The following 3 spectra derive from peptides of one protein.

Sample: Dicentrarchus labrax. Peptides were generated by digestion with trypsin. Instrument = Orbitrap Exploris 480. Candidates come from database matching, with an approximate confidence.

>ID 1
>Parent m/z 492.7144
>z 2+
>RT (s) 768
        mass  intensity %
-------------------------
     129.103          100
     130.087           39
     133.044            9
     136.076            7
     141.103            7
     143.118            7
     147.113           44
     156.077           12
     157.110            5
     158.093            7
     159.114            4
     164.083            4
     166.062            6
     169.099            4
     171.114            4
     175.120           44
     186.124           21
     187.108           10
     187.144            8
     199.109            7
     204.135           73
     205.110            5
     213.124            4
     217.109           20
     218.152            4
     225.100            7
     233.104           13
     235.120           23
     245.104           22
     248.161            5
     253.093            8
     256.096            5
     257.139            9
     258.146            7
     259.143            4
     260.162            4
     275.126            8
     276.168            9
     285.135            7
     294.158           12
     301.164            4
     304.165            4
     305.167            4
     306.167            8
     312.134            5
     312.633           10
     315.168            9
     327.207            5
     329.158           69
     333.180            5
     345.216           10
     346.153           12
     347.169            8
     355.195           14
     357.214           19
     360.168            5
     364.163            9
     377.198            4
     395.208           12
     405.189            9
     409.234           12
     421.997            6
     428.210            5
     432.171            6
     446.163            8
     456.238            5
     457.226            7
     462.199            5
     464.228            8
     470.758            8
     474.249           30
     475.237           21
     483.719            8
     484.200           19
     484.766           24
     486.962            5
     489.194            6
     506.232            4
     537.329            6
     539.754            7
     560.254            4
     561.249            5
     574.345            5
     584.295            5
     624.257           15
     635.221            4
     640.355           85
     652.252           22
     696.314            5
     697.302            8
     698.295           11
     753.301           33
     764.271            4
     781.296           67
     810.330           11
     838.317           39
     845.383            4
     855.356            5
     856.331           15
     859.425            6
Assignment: C[Carbamidomethyl]DRGYEGK [98%]
Peak assignments: y(1)-H2O (129.103); y(1)-NH3 (130.087); a(1) (133.044); Y immonium (136.076); y(1) (147.113); y(2)-H2O (186.124); y(2)-NH3 (187.108); y(2) (204.135); y(3)-H2O (315.168); int DRG (329.158); y(3) (333.180); b(3) (432.171); p-NH3²⁺ (484.200); b(4) (489.194); a(5) (624.257); b(5)-NH3 (635.221); b(5) (652.252); a(6) (753.301); b(6)-NH3 (764.271); b(6) (781.296); b(7) (838.317)

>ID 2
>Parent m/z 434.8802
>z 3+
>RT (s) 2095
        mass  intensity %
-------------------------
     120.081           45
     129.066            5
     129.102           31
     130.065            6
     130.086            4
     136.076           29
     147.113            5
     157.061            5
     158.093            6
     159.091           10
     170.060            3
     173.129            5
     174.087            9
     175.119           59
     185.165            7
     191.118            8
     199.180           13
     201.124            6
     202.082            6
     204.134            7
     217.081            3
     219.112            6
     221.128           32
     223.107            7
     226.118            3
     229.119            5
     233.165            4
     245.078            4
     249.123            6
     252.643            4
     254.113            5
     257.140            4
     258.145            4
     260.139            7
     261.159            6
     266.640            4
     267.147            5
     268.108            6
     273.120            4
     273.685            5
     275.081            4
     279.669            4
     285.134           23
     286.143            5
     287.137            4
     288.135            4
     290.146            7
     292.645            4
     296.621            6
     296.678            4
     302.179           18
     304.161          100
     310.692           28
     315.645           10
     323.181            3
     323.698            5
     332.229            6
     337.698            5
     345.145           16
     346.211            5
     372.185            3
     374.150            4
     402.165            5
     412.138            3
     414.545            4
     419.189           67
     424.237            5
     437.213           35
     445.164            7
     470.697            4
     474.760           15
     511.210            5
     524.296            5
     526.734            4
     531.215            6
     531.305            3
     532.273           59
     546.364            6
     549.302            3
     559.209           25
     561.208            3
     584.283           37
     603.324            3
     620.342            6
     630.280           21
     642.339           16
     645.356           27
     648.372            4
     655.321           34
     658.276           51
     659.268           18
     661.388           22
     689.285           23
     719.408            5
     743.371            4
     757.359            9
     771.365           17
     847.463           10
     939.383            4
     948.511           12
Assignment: FHC[Carbamidomethyl]GGVLIDER [99%]
Peak assignments: F immonium (120.081); y(1)-NH3 (158.093); y(1) (175.119); int ID-CO (201.124); int DE-CO (217.081); int ID (229.119); int DE (245.078); a(2) (257.140); y(4)²⁺ (266.640); int C[Carbamidomethyl]GG (275.081); b(2) (285.134); y(2)-NH3 (287.137); y(2) (304.161); y(5)²⁺ (323.181); int C[Carbamidomethyl]GGV (374.150); y(3)-NH3 (402.165); int HC[Carbamidomethyl]GG (412.138); y(3) (419.189); b(3) (445.164); a(5) (531.215); y(4) (532.273); b(5) (559.209); a(6) (630.280); y(5) (645.356); b(6) (658.276); b(7) (771.365)

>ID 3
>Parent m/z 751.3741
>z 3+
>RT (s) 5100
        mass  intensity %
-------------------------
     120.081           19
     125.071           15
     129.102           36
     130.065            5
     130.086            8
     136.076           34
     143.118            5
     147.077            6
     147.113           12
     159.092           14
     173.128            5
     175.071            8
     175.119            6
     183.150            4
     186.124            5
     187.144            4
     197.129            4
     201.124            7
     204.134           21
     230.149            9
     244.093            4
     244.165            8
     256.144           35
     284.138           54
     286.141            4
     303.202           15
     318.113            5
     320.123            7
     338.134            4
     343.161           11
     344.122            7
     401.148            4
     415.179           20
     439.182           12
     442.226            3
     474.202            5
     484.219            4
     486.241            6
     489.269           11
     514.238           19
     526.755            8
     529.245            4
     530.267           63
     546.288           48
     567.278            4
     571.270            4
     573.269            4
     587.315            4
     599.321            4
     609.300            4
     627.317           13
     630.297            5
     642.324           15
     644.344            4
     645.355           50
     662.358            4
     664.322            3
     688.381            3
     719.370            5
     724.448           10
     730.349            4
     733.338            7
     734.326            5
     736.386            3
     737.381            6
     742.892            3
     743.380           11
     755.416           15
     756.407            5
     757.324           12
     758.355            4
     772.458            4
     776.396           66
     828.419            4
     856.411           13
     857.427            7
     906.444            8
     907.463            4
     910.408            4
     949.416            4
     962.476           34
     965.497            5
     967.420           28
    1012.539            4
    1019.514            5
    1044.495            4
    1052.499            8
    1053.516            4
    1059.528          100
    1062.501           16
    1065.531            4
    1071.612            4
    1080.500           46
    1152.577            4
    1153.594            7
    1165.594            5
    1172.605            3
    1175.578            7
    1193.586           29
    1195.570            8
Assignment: SSYTKPMDGLLPWMVGGEVGK [99%]
Peak assignments: y(1)-H2O (129.102); y(1)-NH3 (130.086); Y immonium (136.076); a(2) (147.077); y(1) (147.113); W immonium (159.092); b(2) (175.071); y(2)-H2O (186.124); y(2) (204.134); int TK (230.149); int GGE (244.093); int PW-CO (256.144); int PW (284.138); int DGL (286.141); y(3) (303.202); b(3)-H2O (320.123); b(3) (338.134); int VGGE (343.161); int PMDG (401.148); int PWM (415.179); b(4) (439.182); y(5) (489.269); y(10)²⁺ (530.267); y(6) (546.288); b(5) (567.278); int PWMVG (571.270); int PMDGLL (627.317); y(7) (645.355); b(13)-NH3²⁺ (730.349); y(8) (776.396); y(17)²⁺ (907.463); b(9)-H2O (949.416); y(9) (962.476); b(9) (967.420); b(20)-H2O²⁺ (1044.495); y(10) (1059.528); b(10)-H2O (1062.501); b(10) (1080.500); a(11) (1165.594); y(11) (1172.605); b(11)-H2O (1175.578); b(11) (1193.586)

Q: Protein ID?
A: Vitamin K-dependent protein C (proca, A0A8P4KGN8).

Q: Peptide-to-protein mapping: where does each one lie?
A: CDRGYEGK (110-117), SSYTKPMDGLLPWMVGGEVGK (181-201), FHCGGVLIDER (218-228).

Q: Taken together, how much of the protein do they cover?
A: Covered residues: 40/442 (9%).